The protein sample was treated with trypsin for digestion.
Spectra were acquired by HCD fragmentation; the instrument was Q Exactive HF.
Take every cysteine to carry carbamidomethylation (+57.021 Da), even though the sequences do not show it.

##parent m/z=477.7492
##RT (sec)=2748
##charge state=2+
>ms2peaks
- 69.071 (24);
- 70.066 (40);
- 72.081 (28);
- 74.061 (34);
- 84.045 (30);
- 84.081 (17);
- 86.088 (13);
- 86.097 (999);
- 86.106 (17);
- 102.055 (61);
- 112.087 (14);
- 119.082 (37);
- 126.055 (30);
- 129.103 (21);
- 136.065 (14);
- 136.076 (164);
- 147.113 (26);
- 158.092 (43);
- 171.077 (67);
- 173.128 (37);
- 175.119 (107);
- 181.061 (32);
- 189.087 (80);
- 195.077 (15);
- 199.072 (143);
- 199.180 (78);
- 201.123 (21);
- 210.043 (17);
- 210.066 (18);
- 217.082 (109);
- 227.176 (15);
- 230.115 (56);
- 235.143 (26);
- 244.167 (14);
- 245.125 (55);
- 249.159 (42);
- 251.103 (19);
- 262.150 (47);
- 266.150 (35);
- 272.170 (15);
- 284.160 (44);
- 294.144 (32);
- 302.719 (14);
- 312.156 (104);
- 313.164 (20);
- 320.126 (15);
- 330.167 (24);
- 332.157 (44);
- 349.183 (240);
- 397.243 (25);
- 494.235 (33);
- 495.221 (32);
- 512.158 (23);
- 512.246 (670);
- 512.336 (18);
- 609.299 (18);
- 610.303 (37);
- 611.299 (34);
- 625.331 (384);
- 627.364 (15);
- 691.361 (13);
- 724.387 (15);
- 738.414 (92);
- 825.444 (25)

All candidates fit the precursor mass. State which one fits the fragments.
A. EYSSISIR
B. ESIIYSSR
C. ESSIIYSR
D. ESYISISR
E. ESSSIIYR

ESIIYSSR (B). The counts of b and y ions that match are 2 for A, 9 for B, 5 for C, 5 for D and 4 for E.

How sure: near certain, 99%
Ions assigned: 84.045 is immonium E-H2O | 86.097 is immonium L/I | 102.055 is a_1 | 112.087 is immonium R-NH3 | 136.076 is immonium Y | 158.092 is y_1-NH3 | 173.128 is internal SI-CO | 175.119 is y_1 | 189.087 is a_2 | 199.072 is b_2-H2O | 199.180 is internal II-CO | 201.123 is internal SI | 217.082 is b_2 | 227.176 is internal II | 245.125 is y_2-NH3 | 251.103 is internal YS | 262.150 is y_2 | 312.156 is b_3-H2O | 330.167 is b_3 | 332.157 is y_3-NH3 | 349.183 is y_3 | 494.235 is y_4-H2O | 495.221 is y_4-NH3 | 512.246 is y_4 | 625.331 is y_5 | 738.414 is y_6 | 825.444 is y_7